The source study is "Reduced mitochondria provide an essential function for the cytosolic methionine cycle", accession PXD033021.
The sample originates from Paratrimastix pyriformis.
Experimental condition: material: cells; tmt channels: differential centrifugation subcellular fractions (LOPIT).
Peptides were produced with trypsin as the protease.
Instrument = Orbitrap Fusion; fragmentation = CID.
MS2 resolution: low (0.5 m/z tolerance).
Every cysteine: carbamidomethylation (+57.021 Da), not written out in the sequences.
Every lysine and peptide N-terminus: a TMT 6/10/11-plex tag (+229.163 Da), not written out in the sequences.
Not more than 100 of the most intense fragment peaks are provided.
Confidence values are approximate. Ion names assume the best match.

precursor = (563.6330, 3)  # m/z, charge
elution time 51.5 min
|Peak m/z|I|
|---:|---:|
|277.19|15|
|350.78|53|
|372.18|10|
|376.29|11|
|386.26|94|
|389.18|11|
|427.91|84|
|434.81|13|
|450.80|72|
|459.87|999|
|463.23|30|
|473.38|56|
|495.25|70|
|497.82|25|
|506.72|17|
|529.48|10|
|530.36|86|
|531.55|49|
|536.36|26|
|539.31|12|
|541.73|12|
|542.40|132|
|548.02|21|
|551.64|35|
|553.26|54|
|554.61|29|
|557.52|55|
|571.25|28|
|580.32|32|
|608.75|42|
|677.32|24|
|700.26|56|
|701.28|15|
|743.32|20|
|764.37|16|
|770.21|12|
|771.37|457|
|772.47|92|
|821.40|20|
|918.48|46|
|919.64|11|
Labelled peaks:
| m/z | ion |
|---|---|
| 473.38 | y2+ +PK |
| 530.36 | y3+ +G |
| 677.32 | y4+ +M[Oxidation] |
| 821.40 | y6+ +GS |
| 918.48 | y7+ +P |
| 459.87 | y7++ |
| 495.25 | y8++ +A |
| 553.26 | b3+ +EGH |
| 700.26 | b4+ +F |
| 350.78 | b4++ |
| 771.37 | b5+ +A |
| 386.26 | b5++ |
| 463.23 | b7++ +PG |
| 580.32 | b9++ +SM[Oxidation] |
| 608.75 | b10++ +G |
| 450.80 | y7-H2O++ |
| 497.82 | b8-H2O++ |
| 571.25 | b9-H2O++ |
| 701.28 | b4+ isotope |
| 772.47 | b5+ isotope |
| 919.64 | y7+ isotope |
Possible identities:
#1 EGHFAPGSM[Oxidation]GPK	very strong, 99%
PTMs: oxidation on M9
Calculated mass: 1687.8758 Da
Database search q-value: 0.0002
Organism: Paratrimastix pyriformis
Measured neutral mass: 1687.877 Da
Residues whose order the peaks leave open: E1-H3, P11-K12